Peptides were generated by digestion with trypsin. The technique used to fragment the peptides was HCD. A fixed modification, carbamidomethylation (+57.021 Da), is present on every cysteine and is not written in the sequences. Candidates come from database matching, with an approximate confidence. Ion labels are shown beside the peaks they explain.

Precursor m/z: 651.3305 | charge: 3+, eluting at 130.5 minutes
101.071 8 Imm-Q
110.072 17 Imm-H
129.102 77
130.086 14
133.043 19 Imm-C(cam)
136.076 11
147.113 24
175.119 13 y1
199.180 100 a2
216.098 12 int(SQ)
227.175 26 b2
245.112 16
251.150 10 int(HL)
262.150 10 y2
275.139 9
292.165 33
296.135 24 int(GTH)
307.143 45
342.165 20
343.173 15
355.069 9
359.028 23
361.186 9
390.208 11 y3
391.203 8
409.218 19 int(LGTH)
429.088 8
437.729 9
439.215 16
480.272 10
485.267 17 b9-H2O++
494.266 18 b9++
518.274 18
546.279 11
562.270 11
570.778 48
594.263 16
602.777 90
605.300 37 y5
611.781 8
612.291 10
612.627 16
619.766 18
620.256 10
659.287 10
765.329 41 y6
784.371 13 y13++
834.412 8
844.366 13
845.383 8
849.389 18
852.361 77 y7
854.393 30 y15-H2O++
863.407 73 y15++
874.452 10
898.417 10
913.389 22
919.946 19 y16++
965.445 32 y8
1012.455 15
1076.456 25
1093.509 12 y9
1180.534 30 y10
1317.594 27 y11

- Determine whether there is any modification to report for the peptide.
  No reportable modification.

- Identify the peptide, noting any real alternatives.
  LLGTHLHSQLSCSQQSR (prob. 99%)